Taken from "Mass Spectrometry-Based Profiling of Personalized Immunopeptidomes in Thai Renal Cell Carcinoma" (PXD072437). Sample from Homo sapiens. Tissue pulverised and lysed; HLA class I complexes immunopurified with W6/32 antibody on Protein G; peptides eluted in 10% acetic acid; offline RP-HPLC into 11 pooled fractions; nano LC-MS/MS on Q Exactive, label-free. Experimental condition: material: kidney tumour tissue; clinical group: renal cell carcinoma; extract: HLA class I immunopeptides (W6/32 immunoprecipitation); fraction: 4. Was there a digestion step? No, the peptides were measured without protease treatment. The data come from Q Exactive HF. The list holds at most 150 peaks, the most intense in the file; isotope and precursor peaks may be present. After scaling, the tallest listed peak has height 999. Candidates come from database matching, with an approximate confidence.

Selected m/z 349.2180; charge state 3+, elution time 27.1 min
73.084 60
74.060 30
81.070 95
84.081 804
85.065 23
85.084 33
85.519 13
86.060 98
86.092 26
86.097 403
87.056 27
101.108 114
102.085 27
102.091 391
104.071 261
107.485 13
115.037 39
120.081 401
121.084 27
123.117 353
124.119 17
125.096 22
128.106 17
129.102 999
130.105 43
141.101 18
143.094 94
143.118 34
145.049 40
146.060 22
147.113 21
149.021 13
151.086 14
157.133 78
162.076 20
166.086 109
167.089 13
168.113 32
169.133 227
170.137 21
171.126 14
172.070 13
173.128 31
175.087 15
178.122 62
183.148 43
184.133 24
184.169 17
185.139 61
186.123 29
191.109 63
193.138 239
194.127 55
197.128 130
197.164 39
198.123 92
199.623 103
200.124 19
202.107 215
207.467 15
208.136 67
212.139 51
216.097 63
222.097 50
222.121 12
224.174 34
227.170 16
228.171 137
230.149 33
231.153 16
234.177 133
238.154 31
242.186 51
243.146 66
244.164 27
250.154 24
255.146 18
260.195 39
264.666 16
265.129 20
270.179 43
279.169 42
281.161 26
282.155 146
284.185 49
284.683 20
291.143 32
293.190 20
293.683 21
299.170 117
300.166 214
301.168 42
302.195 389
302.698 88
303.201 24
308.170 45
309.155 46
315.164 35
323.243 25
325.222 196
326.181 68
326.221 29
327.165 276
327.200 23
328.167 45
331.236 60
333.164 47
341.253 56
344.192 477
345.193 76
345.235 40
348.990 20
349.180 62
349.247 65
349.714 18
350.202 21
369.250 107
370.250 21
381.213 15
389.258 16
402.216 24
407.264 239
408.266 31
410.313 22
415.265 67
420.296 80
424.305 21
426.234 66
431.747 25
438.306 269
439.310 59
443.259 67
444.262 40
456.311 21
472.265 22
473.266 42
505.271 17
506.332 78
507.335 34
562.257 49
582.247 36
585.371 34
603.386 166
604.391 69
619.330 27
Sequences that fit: {"KTNVPVKLF": "99%"}
Modified residues: none | Calculated mass: 1044.6332 Da | Error: -1.0 ppm | Backbone bonds with an ion: 7 of 8 | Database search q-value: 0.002 | Protein match: RNA-binding protein Raly (RALY, Q9UKM9) | Protein's organism: Homo sapiens | Neutral mass: 1044.632 Da | Stretches of unproven order: K1-T2
Fragment annotation: 166.086 y1+, 279.169 y2+, 407.264 y3+, 506.332 y4+, 603.386 y5+, 302.195 y5++, 230.149 b2+, 344.192 b3+, 443.259 b4+, 389.258 y3-H2O+, 293.683 y5-NH3++, 212.139 b2-H2O+, 326.181 b3-H2O+, 327.165 b3-NH3+, 426.234 b4-NH3+, 101.108 a1+, 415.265 a4+, 315.164 int TNV, 325.222 int PVK, 341.253 int VKL, 438.306 int PVKL, 74.060 imm(T), 84.081 imm(K-NH3), 86.097 imm(L/I), 87.056 imm(N), 120.081 imm(F), 85.084 imm(K-NH3) iso1, 121.084 imm(F) iso1, 167.089 y1+ iso1, 302.698 y5++ iso1, 303.201 y5++ iso2, 326.221 int PVK iso1, 328.167 b3-NH3+ iso1, 345.193 b3+ iso1, 408.266 y3+ iso1, 439.310 int PVKL iso1, 444.262 b4+ iso1, 507.335 y4+ iso1, 604.391 y5+ iso1